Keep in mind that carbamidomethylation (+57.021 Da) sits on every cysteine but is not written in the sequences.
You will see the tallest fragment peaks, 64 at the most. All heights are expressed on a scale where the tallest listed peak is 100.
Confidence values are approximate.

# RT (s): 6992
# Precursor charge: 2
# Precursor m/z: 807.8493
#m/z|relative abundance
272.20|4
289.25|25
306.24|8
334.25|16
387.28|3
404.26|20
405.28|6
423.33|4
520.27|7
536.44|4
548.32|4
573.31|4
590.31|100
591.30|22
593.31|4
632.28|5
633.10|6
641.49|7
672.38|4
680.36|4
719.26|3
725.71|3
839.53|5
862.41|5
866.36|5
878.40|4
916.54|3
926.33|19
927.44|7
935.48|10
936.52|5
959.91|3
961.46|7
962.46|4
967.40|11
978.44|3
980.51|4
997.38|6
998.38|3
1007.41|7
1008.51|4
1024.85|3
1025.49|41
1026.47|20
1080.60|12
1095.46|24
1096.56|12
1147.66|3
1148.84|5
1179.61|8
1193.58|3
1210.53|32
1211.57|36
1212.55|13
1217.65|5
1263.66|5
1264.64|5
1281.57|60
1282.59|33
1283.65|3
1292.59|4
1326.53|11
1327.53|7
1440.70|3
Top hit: FWADCM[+15.9949]VVWDNR
Posterior probability: 99%
PTMs: oxidation on M6 | Formula: C72H99N19O20S2 | Monoisotopic mass: 1613.6755 Da | Mass error: +5.3 ppm | Explained intensity: 80% | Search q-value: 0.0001 | Protein: Uncharacterized protein (B9G79_15205, A0A1Z3NBF5) | Protein positions: 53-64
Annotation:
* 289.25 = y2 +NR
* 404.26 = y3 +D
* 590.31 = y4 +W
* 935.48 = y7 +M[+15.9949]VV
* 1095.46 = y8 +C
* 548.32 = y8 2+
* 1210.53 = y9 +D
* 1281.57 = y10 +A
* 641.49 = y10 2+
* 334.25 = b2 +FW
* 405.28 = b3 +A
* 520.27 = b4 +D
* 680.36 = b5 +C
* 926.33 = b7 +M[+15.9949]V
* 1025.49 = b8 +V
* 1211.57 = b9 +W
* 1326.53 = b10 +D
* 1440.70 = b11 +N
* 272.20 = y2-NH3
* 573.31 = y4-NH3
* 672.38 = y5-NH3
* 1263.66 = y10-H2O
* 1007.41 = b8-H2O
* 306.24 = a2
* 591.30 = y4 isotope
* 927.44 = b7 isotope
* 936.52 = y7 isotope
* 1008.51 = b8-H2O isotope
* 1026.47 = b8 isotope
* 1096.56 = y8 isotope
* 1212.55 = b9 isotope
* 1282.59 = y10 isotope
* 1327.53 = b10 isotope

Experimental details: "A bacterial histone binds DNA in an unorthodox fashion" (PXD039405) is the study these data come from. Sample details: organism: Bdellovibrio bacteriovorus; material: cells; extract: sucrose gradient top fraction (soluble cytosolic proteins); method: LTQ Orbitrap Velos, CID, 120 min stepped gradient. Digestion of the proteins employed trypsin. Fragmentation technique: CID. Low-resolution MS/MS; allow 0.5 m/z on fragment masses.